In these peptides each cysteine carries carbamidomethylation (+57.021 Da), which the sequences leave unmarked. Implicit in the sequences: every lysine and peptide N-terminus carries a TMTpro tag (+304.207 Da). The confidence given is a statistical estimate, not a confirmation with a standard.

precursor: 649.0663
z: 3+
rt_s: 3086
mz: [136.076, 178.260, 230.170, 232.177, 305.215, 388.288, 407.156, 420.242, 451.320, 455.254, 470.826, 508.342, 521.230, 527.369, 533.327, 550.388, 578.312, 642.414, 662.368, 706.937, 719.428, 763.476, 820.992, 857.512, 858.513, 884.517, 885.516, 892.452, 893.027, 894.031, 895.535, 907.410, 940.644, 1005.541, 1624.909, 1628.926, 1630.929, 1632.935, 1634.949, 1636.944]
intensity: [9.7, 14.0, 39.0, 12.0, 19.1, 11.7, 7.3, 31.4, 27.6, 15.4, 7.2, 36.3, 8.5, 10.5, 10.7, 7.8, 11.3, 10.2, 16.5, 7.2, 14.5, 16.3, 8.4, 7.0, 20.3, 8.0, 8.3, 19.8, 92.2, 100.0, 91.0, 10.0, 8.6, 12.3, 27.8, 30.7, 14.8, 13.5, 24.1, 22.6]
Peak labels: 451.32 = y1 +K | 508.34 = y2 +G | 940.64 = y3 +K | 470.83 = y3^2+ | 527.37 = y4^2+ +I | 642.41 = y6^2+ +TE | 706.94 = y7^2+ +E | 763.48 = y8^2+ +L | 420.24 = b1 +D | 533.33 = b2 +L | 662.37 = b3 +E | 892.45 = b5 +TE | 1005.54 = b6 +I | 719.43 = b7^2+ +K | 305.22 = whole tag
Sequences that fit:
- DLETEIKGK: firm
Mods: only the fixed ones; Molecular formula: C68[13C]21H152N14[15N]6O26; Calculated mass: 1944.1713 Da; Precursor error: +2.9 ppm; Protein's organism: Mus musculus; Order not fixed by the main ion series: T4-E5

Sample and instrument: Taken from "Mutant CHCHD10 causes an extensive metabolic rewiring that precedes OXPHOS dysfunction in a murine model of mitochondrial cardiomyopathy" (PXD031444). Organism(s): Mus musculus. The sample: material: heart. Protease for the digest: trypsin. Data were collected with HCD fragmentation on Orbitrap Fusion Lumos.